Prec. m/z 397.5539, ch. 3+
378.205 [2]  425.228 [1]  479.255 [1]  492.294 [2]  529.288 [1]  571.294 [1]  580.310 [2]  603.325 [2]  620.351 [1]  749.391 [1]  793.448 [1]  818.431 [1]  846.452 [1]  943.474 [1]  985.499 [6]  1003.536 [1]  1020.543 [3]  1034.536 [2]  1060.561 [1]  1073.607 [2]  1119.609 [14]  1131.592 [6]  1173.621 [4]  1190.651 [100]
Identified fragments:
425.228,b3-NH3+
492.294,y4+
571.294,b4+
603.325,y5-NH3+
620.351,y5+
749.391,y6+
985.499,b7-NH3+
1034.536,y8+
1190.651,p+
ID: REREQFRVA
Probability: 90%
Formula: C50H83N19O15 | Precursor error: +6.9 ppm | Cleavages seen: 4 of 8 | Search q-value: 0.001 | Protein's organism: Homo sapiens | Residues the ladder does not order: E2-R3, F6-A9

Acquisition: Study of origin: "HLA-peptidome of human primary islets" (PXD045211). Sample species: Homo sapiens. Sample conditions: material: pancreatic islets; clinical group: non-diabetic donor; treatment: none (untreated); extract: HLA class I-bound peptides (W6/32 immunoprecipitation). No protease was used to prepare these peptides. The instrument used was timsTOF SCP.